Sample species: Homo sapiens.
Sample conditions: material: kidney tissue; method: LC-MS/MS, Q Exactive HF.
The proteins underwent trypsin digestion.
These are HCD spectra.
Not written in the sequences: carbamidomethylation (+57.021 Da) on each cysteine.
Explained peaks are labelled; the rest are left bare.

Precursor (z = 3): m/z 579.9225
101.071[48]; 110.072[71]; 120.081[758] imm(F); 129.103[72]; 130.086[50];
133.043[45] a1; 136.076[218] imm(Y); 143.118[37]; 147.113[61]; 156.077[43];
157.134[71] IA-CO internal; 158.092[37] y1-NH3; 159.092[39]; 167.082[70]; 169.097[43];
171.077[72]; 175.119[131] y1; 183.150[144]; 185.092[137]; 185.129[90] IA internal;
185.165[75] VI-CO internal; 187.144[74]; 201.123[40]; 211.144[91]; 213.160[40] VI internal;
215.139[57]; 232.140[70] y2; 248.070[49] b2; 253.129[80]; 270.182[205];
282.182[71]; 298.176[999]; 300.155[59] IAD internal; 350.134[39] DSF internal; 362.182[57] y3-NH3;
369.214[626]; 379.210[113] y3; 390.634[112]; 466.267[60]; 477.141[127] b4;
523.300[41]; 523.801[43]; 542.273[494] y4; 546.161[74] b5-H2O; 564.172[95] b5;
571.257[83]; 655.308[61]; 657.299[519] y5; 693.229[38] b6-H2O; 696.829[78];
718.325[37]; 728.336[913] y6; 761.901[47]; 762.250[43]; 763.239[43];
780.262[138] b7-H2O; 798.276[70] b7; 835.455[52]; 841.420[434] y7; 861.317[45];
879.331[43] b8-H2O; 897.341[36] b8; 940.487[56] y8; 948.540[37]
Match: CSNDSFSVIADYFGR
Estimated confidence: 0.99
PTMs: only the fixed ones | Calculated mass: 1736.7464 Da | Precursor mass error: -0.4 ppm | Backbone bonds with an ion: 11 of 14 | Observed mass: 1736.746 Da